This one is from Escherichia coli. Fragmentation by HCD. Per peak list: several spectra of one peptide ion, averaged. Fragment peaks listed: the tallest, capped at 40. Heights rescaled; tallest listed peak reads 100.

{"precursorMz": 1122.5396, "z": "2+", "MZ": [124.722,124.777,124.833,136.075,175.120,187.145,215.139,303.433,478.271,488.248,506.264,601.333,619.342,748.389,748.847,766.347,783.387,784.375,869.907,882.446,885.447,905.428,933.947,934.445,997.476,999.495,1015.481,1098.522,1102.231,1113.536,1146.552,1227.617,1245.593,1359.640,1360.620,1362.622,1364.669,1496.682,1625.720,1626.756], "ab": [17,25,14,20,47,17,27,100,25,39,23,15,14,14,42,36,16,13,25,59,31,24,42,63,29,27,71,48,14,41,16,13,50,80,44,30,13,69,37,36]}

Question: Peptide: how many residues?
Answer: Residue count: 19.

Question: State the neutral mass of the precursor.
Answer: 2243.065 Da = 2 × (m/z − 1.00728).

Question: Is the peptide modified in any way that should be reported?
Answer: Yes. Modification list: dioxidation on W14.

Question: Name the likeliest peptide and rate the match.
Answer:
  TLYGALEHNFTDVW(+31.99)SGFVR [confident]

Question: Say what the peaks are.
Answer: Imm-Y at 136.075; y1 at 175.120; a2 at 187.145; b2 at 215.139; y4 at 478.271; b5-H2O at 488.248; b5 at 506.264; b6-H2O at 601.333; b6 at 619.342; b7 at 748.389; y12²⁺ at 748.847; y6-NH3 at 766.347; y6 at 783.387; y14²⁺ at 869.907; y7 at 882.446; b8 at 885.447; y15²⁺ at 905.428; y16²⁺ at 933.947; y16²⁺ M+1 at 934.445; y8 at 997.476; b9 at 999.495; y17²⁺ at 1015.481; y9 at 1098.522; prec-H2O²⁺ at 1113.536; b10 at 1146.552; y10-H2O at 1227.617; y10 at 1245.593; y11 at 1359.640; b12 at 1362.622; y12 at 1496.682; y13 at 1625.720

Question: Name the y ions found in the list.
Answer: y1, y4, y6, y7, y8, y9, y10, y11, y12, y13, y14, y15, y16 and y17.